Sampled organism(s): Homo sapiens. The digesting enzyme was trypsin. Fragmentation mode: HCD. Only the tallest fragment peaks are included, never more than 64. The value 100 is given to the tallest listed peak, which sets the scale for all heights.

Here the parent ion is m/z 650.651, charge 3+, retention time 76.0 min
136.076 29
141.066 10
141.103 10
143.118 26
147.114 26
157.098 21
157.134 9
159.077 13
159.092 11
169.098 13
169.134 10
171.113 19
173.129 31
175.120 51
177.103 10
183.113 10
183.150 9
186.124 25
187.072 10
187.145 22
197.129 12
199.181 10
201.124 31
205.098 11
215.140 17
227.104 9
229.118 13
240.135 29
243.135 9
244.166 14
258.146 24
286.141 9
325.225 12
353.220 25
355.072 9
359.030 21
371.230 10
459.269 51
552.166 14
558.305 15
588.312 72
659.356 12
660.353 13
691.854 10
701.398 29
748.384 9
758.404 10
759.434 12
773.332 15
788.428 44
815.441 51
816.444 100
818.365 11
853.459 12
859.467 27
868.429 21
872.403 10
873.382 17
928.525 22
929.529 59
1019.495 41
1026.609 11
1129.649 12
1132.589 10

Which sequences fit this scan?
GVESQGM[+15.9949]LLC[+57.0215]ASIEGINR - almost certain

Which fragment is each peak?
b2 at 157.098 | y1 at 175.120 | a3 at 258.146 | b3 at 286.141 | y4 at 459.269 | y5 at 588.312 | y6 at 701.398 | y7 at 788.428 | y8 at 859.467 | y9 at 1019.495 | y10 at 1132.589

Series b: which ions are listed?
b2 and b3.

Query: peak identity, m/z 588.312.
The identity of the m/z 588.312 peak is y5: the last 5 residues (EGINR), charge 1+.